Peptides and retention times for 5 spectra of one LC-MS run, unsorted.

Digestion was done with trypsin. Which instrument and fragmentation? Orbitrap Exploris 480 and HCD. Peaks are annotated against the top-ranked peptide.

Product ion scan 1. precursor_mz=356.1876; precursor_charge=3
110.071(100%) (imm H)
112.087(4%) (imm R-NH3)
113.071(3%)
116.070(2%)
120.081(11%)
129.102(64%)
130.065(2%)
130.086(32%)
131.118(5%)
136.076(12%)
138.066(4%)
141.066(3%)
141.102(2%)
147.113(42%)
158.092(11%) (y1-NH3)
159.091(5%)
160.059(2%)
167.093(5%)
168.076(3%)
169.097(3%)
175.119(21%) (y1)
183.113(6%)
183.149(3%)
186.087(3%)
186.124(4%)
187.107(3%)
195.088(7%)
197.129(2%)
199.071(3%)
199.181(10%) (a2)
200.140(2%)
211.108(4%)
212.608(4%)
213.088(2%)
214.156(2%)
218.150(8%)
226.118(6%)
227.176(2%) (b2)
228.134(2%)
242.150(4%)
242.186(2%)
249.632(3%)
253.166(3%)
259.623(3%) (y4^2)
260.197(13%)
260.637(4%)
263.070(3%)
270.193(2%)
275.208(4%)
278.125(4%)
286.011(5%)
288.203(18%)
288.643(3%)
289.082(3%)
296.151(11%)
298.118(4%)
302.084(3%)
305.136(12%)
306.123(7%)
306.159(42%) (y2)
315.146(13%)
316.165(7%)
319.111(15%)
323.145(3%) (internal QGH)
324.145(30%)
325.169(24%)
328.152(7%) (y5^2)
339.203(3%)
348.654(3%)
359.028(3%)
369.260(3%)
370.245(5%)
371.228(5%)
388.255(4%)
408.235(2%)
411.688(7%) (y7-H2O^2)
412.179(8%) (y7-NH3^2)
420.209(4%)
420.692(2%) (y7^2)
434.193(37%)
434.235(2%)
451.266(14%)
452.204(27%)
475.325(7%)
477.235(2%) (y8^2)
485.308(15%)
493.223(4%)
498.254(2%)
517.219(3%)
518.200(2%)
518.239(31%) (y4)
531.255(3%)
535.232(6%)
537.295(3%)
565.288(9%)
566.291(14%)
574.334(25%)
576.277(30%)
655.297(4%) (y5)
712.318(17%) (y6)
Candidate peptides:
- ILQGHPDMR (secure, 99%)
tR = 38.3 min

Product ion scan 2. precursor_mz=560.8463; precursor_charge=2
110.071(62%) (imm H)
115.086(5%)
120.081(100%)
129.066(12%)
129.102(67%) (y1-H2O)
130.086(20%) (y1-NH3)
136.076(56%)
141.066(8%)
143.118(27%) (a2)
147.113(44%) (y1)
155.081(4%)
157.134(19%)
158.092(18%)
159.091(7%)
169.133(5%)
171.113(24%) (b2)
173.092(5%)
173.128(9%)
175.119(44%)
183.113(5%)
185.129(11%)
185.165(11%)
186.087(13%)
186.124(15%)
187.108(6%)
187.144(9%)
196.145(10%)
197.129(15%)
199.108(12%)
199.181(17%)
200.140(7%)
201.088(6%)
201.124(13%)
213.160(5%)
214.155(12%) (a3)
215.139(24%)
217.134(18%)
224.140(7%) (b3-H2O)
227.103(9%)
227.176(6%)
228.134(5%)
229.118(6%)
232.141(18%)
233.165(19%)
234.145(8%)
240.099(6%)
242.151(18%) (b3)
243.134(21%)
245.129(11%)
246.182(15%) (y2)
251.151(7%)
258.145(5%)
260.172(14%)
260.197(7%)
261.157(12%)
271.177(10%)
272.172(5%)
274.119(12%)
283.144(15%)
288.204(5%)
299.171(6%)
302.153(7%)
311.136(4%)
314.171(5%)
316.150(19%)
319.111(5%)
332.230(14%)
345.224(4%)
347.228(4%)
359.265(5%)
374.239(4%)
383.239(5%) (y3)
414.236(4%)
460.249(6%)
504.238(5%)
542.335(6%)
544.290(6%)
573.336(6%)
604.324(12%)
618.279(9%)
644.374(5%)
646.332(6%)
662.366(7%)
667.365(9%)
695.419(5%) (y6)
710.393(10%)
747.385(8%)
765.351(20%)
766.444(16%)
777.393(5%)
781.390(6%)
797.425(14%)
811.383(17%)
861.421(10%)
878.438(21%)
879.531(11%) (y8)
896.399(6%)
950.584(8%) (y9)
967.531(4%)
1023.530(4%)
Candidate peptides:
- AVALAQALHVK (secure, 99%)
tR = 53.7 min

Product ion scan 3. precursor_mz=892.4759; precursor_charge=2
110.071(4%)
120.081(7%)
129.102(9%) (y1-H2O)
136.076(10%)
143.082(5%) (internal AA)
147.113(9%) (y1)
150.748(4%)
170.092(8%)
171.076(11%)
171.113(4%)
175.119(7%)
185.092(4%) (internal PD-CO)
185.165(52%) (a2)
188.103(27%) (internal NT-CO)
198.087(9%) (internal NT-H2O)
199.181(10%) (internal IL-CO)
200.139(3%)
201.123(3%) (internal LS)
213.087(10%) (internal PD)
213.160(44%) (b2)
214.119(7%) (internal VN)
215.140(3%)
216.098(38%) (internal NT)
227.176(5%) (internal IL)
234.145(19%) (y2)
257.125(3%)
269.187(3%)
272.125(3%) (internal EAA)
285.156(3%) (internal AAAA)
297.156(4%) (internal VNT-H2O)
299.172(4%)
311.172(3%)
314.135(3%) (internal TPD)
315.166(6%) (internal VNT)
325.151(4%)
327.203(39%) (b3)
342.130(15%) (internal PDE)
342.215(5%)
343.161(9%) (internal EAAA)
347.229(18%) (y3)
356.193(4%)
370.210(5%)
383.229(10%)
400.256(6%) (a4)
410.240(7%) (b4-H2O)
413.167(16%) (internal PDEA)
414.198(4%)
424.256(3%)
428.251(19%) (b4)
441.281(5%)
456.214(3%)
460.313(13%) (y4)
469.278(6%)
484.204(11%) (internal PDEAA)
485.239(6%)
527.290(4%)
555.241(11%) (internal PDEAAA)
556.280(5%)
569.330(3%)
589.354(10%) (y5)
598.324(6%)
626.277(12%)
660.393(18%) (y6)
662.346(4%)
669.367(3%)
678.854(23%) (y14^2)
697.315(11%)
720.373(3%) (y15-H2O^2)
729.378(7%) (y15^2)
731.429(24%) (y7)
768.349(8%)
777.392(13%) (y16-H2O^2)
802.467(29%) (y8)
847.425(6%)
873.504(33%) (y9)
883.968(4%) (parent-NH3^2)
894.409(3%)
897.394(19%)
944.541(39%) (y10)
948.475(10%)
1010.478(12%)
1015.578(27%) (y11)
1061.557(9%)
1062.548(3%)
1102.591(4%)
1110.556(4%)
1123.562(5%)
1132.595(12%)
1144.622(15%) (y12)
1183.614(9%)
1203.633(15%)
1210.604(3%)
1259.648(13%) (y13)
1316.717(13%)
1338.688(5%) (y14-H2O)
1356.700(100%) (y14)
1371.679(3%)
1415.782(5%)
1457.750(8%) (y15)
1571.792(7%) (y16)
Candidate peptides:
- LVNTPDEAAAAAAEILSK (secure, 99%)
Likely co-fragmented peptide: AGAGLVLAALTANGTSEIR/2 at m/z 893.00, with y1 175.119, b4 257.125, b5 370.210, b6 469.278, y6 662.346, y8 847.425, y9 948.475, y10 1061.557, y11 1132.595, y12 1203.633, y13 1316.717, y14 1415.782
tR = 70.4 min

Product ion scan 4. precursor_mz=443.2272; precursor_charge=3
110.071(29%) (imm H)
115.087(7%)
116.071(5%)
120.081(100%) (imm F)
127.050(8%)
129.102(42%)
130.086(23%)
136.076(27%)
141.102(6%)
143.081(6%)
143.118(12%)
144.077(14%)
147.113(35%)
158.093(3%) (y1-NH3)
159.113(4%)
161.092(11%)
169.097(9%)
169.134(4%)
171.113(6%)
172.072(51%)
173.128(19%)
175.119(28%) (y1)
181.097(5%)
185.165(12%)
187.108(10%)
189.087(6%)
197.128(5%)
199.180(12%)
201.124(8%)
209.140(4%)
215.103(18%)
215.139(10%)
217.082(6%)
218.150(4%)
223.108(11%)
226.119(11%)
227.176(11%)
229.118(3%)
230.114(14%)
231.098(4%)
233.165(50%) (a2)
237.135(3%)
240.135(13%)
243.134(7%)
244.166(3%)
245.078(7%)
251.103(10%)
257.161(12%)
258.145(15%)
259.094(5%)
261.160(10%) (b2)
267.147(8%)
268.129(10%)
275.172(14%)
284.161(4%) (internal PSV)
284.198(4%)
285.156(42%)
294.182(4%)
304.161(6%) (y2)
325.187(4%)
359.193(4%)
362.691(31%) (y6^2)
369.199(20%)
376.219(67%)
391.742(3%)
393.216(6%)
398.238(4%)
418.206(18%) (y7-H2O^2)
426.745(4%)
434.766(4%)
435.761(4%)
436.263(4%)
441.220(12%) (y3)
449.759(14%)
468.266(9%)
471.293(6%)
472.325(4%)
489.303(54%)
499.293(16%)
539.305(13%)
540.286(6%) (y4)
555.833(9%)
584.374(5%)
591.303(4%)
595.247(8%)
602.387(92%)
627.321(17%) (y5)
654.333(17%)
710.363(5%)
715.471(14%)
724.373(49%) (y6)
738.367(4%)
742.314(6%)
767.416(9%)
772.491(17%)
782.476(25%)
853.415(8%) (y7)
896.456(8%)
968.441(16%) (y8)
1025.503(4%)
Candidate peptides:
- FIVDEPSVHER (secure, 99%)
Likely co-fragmented peptide: NGLLITQK/2 at m/z 443.77, with y1 147.113, b2 172.072, y2 275.172, b3 285.156, y3 376.219, b4 398.238, y4 489.303, y5 602.387, y6 715.471, y7 772.491
tR = 49.5 min

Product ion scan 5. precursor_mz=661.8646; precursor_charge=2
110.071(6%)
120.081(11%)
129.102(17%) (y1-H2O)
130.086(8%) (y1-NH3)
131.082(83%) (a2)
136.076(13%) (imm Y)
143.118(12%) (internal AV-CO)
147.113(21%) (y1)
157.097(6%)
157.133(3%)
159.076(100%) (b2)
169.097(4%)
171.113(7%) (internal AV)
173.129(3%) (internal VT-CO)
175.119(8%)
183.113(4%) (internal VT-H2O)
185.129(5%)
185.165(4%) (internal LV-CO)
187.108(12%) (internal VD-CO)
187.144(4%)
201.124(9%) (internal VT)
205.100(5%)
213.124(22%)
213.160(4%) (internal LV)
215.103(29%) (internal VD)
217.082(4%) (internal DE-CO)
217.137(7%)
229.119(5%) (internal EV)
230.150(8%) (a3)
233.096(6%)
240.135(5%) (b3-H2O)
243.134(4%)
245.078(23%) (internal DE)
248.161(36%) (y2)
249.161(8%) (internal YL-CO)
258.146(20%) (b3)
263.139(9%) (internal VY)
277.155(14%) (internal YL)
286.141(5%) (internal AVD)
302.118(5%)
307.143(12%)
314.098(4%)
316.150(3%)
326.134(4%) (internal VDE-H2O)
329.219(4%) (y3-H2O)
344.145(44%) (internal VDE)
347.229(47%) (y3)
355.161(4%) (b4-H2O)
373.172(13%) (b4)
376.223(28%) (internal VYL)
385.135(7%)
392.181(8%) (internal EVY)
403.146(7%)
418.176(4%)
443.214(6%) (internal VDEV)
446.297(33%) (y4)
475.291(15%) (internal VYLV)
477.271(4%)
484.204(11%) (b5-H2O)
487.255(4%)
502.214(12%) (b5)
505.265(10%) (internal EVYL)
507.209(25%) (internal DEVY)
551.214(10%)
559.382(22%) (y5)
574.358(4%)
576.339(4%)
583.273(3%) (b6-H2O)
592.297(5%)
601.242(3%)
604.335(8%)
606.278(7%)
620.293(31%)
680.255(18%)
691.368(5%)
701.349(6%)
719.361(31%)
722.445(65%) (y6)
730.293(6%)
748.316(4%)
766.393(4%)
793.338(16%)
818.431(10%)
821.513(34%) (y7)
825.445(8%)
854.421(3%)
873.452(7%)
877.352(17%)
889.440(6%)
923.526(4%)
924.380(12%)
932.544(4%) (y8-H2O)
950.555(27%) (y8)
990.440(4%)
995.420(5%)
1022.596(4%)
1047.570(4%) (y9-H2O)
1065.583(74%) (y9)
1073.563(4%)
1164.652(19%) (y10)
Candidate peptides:
- SAVDEVYLVVTK (secure, 99%)
tR = 63.5 min